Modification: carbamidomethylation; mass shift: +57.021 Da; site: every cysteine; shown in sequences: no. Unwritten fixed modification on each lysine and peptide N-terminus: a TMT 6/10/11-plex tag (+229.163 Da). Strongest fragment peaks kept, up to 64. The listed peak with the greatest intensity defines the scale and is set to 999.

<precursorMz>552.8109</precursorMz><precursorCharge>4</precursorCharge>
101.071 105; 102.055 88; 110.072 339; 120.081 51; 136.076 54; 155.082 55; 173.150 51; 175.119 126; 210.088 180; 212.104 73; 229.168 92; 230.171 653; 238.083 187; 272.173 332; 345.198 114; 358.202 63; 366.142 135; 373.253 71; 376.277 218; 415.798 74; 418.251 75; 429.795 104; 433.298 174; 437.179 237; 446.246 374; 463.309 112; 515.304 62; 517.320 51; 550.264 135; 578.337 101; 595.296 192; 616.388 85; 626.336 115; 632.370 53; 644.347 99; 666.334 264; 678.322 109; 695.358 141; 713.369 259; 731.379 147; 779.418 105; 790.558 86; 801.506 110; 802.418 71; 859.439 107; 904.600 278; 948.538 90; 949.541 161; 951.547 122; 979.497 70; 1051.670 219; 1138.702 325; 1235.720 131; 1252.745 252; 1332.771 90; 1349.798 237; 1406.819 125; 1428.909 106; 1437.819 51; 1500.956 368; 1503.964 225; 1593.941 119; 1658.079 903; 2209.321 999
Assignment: DTPTSAGPNSFNKGK, probability 99%
Modified residues: only the fixed ones
Molecular formula: C88[13C]12H161N22[15N]3O30
Calculated mass: 2207.2155 Da
Precursor mass error: -0.4 ppm
Matched intensity: 38%
Bond coverage: 13 of 14
Observed mass: 2207.214 Da
Annotation:
y1 +K	376.277
y2 +G	433.298
y3 +K	790.558
y4 +N	904.600
y5 +F	1051.670
y6 +S	1138.702
y7 +N	1252.745
y7+++	418.251
y8 +P	1349.798
y9 +G	1406.819
b1 +D	345.198
b2 +T	446.246
b4 +PT	644.347
b5 +S	731.379
b6 +A	802.418
b7 +G	859.439
y7-NH3	1235.720
y8-NH3	1332.771
b4-H2O	626.336
b5-H2O	713.369
a3	515.304
imm. F	120.081
cleaved tag	230.171

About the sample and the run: The biological material was derived from Homo sapiens. Sample conditions: strain: iPSC line with NKX2-1 GFP and SFTPC tdTomato reporters; material: iPSC-derived alveolar epithelial type 2 cells; genotype: doxycycline-inducible KRAS G12D in AAVS1; extract: whole proteome; tmt mix: doxycycline vs vehicle. Protease for the digest: trypsin. Instrument used: Q Exactive HF-X. These are deconvoluted peaks, so an ion of higher charge, the precursor included, can appear at its 1+ m/z.